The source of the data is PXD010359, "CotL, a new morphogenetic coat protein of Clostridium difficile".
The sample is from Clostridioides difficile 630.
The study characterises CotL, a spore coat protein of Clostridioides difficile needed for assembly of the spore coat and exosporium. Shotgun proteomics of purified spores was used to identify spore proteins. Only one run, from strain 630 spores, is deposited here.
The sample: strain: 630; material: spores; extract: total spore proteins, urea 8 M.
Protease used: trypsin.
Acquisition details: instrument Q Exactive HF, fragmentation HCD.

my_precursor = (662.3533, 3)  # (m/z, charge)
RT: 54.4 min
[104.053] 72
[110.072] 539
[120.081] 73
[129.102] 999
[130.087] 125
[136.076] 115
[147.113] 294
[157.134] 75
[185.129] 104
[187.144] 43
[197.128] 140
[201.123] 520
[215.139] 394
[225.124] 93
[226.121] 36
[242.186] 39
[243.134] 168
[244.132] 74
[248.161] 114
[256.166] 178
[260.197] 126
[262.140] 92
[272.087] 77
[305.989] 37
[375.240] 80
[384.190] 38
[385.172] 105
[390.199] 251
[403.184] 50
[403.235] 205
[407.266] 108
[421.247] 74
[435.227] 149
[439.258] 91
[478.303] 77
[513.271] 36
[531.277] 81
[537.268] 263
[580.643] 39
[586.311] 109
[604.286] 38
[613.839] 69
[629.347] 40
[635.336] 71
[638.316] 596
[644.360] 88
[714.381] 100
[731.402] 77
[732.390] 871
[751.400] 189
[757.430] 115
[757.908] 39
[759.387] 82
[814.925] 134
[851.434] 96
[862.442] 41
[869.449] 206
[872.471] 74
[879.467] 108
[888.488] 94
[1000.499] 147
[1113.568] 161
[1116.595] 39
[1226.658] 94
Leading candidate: DIKDSSIILMHPTNATTK (0.99)
Mods: none
Chemical formula: C85H145N23O29S
Precursor mass error: +4.1 ppm
Intensity explained: 53%
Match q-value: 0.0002
Protein's organism: Clostridioides difficile
Neutral mass: 1984.038 Da
Residues the ladder does not order: D1-I2, D4-I7, T13-T16
Fragment annotation: 147.11 y1, 248.16 y2, 635.34 y6, 732.39 y7, 869.45 y8, 435.23 y8++, 1000.50 y9, 1113.57 y10, 1226.66 y11, 613.84 y11++, 814.93 y15++, 586.31 y16+++, 759.39 b7, 872.47 b8, 1116.60 b10, 129.10 y1-H2O, 130.09 y1-NH3, 714.38 y7-H2O, 851.43 y8-H2O, 201.12 a2, 242.19 int(IK), 384.19 int(PTNA), 403.18 int(DSSI), 104.05 M immonium, 110.07 H immonium